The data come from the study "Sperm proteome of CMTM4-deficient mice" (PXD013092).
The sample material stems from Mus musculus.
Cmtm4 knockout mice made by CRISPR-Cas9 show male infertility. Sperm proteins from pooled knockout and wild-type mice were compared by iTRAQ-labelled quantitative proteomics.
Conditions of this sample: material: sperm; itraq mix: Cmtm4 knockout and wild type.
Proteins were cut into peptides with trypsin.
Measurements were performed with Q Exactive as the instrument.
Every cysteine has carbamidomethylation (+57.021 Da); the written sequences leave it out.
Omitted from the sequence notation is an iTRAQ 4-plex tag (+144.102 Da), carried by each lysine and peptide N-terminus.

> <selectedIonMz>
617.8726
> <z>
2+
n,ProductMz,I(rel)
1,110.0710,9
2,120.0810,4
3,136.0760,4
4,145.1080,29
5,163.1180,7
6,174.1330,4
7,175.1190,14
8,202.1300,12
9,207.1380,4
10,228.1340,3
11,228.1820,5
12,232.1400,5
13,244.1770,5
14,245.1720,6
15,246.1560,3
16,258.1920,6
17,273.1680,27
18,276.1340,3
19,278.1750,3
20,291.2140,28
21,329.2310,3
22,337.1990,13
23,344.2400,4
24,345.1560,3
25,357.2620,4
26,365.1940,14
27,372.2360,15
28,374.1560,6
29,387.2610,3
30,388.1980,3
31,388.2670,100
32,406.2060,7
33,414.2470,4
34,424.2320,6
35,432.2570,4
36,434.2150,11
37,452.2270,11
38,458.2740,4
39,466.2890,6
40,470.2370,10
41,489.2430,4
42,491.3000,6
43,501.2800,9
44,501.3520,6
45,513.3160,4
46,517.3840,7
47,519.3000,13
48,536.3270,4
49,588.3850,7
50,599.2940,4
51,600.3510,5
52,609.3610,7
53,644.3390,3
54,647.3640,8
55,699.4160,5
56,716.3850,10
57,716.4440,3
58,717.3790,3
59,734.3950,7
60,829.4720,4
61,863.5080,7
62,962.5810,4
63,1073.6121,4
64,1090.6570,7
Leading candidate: QVFQSLPK - confident, 99%
Mods: only the fixed ones | Molecular formula: C52[13C]6H95N13[15N]2O14 | Theoretical neutral mass: 1233.7325 Da | Precursor mass error: -1.5 ppm | Cleavages seen: 7 of 7 | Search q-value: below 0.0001 | From protein: Mitochondrial import inner membrane translocase subunit TIM14 (Dnajc19, Q9CQV7) | Residues: 35-42 | Order not shown by the fragments: none
Peak identities: 388.2670 (y(2)), 145.1080 (tag ion), 291.2140 (y(1)), 273.1680 (b(1)), 372.2360 (b(2)), 519.3000 (b(3)), 716.3850 (b(5)-H2O), 647.3640 (b(4)), 863.5080 (y(6)), 734.3950 (b(5)), 609.3610 (prec-NH3^2), 588.3850 (y(4)), 501.3520 (y(3)), 245.1720 (a(1)), 699.4160 (y(5)-NH3), 120.0810 (F immonium), 962.5810 (y(7)), 829.4720 (b(6)-H2O), 432.2570 (y(6)^2), 344.2400 (a(2)), 276.1340 (int FQ), 716.4440 (y(5)), 717.3790 (b(5)-NH3)